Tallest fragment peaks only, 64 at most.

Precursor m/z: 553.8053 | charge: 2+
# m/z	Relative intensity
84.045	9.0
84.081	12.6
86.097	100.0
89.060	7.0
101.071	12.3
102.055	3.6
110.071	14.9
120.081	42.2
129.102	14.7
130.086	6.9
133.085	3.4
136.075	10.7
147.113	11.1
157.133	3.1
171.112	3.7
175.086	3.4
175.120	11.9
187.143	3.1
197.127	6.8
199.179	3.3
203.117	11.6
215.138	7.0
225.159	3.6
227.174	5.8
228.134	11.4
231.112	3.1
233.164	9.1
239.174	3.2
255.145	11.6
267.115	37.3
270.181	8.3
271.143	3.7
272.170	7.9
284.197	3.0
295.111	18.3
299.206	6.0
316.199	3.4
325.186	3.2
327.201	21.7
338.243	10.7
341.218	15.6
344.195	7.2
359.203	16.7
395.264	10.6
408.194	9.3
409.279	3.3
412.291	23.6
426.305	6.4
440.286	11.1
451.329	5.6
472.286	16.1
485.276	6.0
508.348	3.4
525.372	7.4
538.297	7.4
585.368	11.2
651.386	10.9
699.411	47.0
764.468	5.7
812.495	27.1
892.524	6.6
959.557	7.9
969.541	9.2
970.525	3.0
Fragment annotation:
y1	175.120
y2	272.170
y3	359.203
y4	472.286
y5	585.368
y6	699.411
y7	812.495
y8	959.557
b2	295.111
b3	408.194
y2-NH3	255.145
y4-NH3^2	228.134
b2-CH4SO	231.112
b3-CH4SO	344.195
a2	267.115
internal LL-CO	199.179
internal LL	227.174
internal LNL	341.218
immonium L/I	86.097
immonium F	120.081
Peptide: M[Oxidation]FLNLLSPR [99%]
PTMs: oxidation on M1 | Molecular formula: C50H83N13O13S | Theoretical neutral mass: 1105.5954 Da | Precursor mass error: +0.6 ppm | Cleavages seen: 8 of 8 | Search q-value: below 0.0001 | Source protein: GTP-binding protein 1 (Gtpbp1, O08582) | Position in protein: 378-386

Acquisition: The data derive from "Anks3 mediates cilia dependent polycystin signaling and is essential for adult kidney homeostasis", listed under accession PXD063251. The material is from Mus musculus. Recorded for this sample: strain: Pkd1 flox/flox; Pax8rtTA; TetOCre; material: primary kidney cell culture; extract: anti-Anks3 immunoprecipitate, 75 kDa gel band. Enzyme used for proteolysis: trypsin. Which instrument? Q Exactive Plus.